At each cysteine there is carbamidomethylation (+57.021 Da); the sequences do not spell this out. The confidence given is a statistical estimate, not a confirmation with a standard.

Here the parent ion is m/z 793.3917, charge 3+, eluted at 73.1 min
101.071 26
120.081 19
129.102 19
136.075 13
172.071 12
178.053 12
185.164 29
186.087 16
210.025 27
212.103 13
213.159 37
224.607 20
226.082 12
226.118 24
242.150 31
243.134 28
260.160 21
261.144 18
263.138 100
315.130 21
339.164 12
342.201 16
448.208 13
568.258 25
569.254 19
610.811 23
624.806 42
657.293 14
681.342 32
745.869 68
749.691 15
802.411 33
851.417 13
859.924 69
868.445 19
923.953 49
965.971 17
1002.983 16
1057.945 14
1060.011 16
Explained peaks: 101.071 [Imm-Q]; 172.071 [int GN]; 186.087 [b(2)]; 242.150 [y(2)-18]; 243.134 [y(2)-17]; 260.160 [y(2)]; 315.130 [b(3)]; 568.258 [b(10)^2]; 624.806 [b(11)^2]; 681.342 [b(12)^2]; 745.869 [b(13)^2]; 802.411 [b(14)^2]; 851.417 [b(15)-17^2]; 859.924 [b(15)^2]; 923.953 [b(16)^2]; 965.971 [b(17)-17^2]; 1002.983 [b(18)^2]; 1060.011 [b(19)^2]
Proposed sequence: ANEVNAHRDQIIELDQTGNQL
Match confidence: 99%
Molecular formula: C98H160N32O37
Monoisotopic mass: 2377.1622 Da
Error: -3.8 ppm
Intensity explained: 52%
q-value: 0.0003
Protein: Microtubule-actin cross-linking factor 1, isoforms 6/7 (MACF1, O94854)
Protein's organism: Homo sapiens
Precursor neutral mass: 2377.153 Da

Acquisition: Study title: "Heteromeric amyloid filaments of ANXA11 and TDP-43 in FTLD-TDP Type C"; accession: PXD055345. Taxon: Homo sapiens. Recorded for this sample: material: prefrontal cortex, sarkosyl-insoluble filament extract; clinical group: FTLD-TDP type C; extract: sarkosyl-insoluble, chymotrypsin digest; fraction: 1. Digestion enzyme: chymotrypsin. MS/MS on Q Exactive Plus, fragmentation by HCD.